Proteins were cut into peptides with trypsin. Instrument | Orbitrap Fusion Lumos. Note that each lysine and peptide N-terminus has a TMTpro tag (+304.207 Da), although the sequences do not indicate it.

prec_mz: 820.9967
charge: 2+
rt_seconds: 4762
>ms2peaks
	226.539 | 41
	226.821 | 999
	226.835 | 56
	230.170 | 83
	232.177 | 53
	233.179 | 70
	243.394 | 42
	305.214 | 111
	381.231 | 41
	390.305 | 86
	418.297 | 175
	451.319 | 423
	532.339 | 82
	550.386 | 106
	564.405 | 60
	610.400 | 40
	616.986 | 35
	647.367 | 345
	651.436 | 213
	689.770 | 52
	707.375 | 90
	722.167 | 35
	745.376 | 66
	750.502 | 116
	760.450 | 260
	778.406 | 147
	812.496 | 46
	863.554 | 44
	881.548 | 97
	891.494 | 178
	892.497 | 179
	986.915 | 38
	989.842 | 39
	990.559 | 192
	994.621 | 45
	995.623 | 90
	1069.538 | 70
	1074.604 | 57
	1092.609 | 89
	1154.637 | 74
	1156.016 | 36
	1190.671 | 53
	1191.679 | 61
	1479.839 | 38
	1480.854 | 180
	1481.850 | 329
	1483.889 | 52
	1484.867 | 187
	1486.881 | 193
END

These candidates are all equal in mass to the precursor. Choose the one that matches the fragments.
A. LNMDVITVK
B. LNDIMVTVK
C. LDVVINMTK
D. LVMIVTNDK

B

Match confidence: 0.99
Identified fragments: y(1)+ +K (451.319) | y(2)+ +V (550.386) | y(3)+ +T (651.436) | y(4)+ +V (750.502) | y(5)+ +M (881.548) | y(6)+ +I (994.621) | b(1)+ +L (418.297) | b(2)+ +N (532.339) | b(3)+ +D (647.367) | b(4)+ +I (760.450) | b(5)+ +M (891.494) | b(6)+ +V (990.559) | b(8)+ +TV (1190.671) | a(1)+ (390.305) | whole tag (305.214) | b(5)+ isotope (892.497) | b(8)+ isotope (1191.679)